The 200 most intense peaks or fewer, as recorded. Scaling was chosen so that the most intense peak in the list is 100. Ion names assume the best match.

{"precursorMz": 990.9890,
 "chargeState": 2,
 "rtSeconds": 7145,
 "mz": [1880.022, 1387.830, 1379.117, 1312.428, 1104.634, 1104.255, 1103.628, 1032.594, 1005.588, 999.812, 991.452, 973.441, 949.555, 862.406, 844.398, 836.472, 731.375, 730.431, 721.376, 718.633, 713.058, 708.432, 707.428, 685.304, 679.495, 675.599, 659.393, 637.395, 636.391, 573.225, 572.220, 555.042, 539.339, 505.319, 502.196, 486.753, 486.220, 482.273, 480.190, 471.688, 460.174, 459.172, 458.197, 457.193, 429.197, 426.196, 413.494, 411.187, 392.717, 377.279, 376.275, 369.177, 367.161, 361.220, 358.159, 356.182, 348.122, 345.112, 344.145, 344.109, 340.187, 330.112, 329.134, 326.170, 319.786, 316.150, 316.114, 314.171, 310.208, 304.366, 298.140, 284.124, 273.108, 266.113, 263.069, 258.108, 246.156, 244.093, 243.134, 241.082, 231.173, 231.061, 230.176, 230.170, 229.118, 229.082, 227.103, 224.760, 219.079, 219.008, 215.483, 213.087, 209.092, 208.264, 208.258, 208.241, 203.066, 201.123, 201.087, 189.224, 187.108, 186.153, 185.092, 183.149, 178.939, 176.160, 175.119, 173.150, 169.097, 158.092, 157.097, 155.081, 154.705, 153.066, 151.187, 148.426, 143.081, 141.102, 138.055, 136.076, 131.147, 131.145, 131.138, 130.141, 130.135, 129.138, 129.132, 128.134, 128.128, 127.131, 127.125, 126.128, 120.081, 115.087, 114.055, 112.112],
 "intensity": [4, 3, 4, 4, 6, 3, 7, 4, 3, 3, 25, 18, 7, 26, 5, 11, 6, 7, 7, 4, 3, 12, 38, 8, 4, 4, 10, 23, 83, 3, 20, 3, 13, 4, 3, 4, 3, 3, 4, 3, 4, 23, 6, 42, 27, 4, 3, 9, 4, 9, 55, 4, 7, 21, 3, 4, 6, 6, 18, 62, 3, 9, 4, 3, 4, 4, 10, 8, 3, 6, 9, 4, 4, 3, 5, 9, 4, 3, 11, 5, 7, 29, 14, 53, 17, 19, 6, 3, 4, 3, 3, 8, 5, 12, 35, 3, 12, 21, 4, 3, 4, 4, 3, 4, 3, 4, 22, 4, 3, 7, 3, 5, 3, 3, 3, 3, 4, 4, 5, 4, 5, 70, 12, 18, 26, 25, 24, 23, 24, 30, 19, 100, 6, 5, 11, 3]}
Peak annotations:
- 376.275: y1 +K[+229.1629]
- 539.339: y2 +Y
- 636.391: y3 +P
- 707.428: y4 +A
- 836.472: y5 +E
- 949.555: y6 +L
- 114.055: b1 +[+42.0106]-A
- 229.082: b2 +D
- 344.109: b3 +D
- 457.193: b4 +I
- 572.220: b5 +D
- 685.304: b6 +I
- 1032.594: y7-CH4SO
- 1103.628: y8-CH4SO
- 201.087: a2
- 316.114: a3
- 429.197: a4
- 298.140: EAP internal
- 314.171: IEA internal
- 330.112: EAM[+15.9949]-H2O internal
- 344.145: DDI internal
- 348.122: EAM[+15.9949] internal
- 358.159: DIE internal
- 459.172: DDID internal
- 136.076: immonium Y
- 230.170: cleaved tag
- 126.128: reporter
- 127.125: reporter
- 127.131: reporter
- 128.128: reporter
- 128.134: reporter
- 129.132: reporter
- 129.138: reporter
- 130.135: reporter
- 130.141: reporter
- 131.138: reporter
- 131.145: reporter
- 131.147: reporter
- 231.173: cleaved tag+i
- 345.112: b3+i
- 377.279: y1+i
- 458.197: b4+i
- 460.174: DDID internal+i
- 573.225: b5+i
- 637.395: y3+i
- 708.432: y4+i
- 1104.634: y8-CH4SO+i
Top candidate: [+42.0106]-ADDIDIEAM[+15.9949]LEAPYK[+229.1629], probability 0.99
Elemental formula: C84[13C]4H138N17[15N]O31S
Protein's organism: Homo sapiens

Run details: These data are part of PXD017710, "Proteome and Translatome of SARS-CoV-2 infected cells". Sample from Homo sapiens. Conditions of this sample: run type: fraction series; material: cells; fraction: 1. Proteolysis: trypsin. Run on Q Exactive HF, fragmented with HCD.